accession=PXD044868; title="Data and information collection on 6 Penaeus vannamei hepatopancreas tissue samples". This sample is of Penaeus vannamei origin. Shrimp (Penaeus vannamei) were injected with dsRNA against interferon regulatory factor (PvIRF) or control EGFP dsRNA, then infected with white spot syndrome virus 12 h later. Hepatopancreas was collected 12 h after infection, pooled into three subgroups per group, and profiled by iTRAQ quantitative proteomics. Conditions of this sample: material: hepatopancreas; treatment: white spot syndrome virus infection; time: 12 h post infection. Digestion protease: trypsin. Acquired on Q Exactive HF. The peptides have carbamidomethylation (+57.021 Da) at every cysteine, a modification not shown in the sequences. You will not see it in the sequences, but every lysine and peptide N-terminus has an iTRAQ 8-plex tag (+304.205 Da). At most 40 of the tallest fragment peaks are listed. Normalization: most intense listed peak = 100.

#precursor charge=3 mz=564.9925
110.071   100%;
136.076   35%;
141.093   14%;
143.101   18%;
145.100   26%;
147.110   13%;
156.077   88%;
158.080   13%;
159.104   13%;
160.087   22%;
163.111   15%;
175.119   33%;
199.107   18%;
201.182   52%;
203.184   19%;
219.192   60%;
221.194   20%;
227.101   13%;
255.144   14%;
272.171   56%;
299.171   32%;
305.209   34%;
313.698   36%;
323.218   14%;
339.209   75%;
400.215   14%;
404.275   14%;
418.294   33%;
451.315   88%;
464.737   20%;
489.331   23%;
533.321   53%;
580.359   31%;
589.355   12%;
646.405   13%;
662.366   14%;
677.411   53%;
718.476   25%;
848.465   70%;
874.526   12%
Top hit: IDLSDPAPEK
Probability correct: 0.99
Mods: only the fixed ones
Bond coverage: 7 of 9
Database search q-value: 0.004
Precursor neutral mass: 1691.956 Da
Order not shown by the fragments: S4-D5, P6-A7
Annotation:
110.071   100% [?];
136.076   35% [?];
141.093   14% [?];
143.101   18% [?];
145.100   26% [?];
147.110   13% [?];
156.077   88% [?];
158.080   13% [?];
159.104   13% [?];
160.087   22% [?];
163.111   15% [?];
175.119   33% [?];
199.107   18% [?];
201.182   52% [?];
203.184   19% [?];
219.192   60% [?];
221.194   20% [?];
227.101   13% [?];
255.144   14% [?];
272.171   56% [?];
299.171   32% [?];
305.209   34% [whole tag];
313.698   36% [?];
323.218   14% [?];
339.209   75% [y3(2+)];
400.215   14% [?];
404.275   14% [?];
418.294   33% [b1];
451.315   88% [y1];
464.737   20% [?];
489.331   23% [?];
533.321   53% [b2];
580.359   31% [y2];
589.355   12% [?];
646.405   13% [b3];
662.366   14% [?];
677.411   53% [y3];
718.476   25% [?];
848.465   70% [b5];
874.526   12% [?]